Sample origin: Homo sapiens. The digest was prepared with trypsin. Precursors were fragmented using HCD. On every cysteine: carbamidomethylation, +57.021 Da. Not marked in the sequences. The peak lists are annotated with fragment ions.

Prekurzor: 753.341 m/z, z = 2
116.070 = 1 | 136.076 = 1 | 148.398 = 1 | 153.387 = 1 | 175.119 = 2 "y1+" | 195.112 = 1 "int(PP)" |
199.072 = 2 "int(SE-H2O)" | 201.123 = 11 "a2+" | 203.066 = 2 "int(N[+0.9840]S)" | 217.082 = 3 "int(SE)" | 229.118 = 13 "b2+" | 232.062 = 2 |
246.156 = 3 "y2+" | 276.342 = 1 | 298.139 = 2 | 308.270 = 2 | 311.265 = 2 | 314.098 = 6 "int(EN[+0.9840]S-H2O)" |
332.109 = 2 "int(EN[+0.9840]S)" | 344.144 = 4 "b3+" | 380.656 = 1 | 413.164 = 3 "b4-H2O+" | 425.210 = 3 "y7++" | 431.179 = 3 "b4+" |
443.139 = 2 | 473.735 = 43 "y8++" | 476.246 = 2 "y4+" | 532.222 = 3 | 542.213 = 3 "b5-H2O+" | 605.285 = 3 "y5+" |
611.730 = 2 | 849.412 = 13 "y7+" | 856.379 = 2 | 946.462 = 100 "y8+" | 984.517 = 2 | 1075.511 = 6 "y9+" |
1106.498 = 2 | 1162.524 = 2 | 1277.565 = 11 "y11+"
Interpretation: VEN[+0.9840]SEPPFETEAR
Posterior probability: 99%
Close rivals: none
Molecular formula: C64H96N16O26
Explained intensity: 89%
From protein: XK-related protein 2 (XKRX, Q6PP77)
Location: 433-445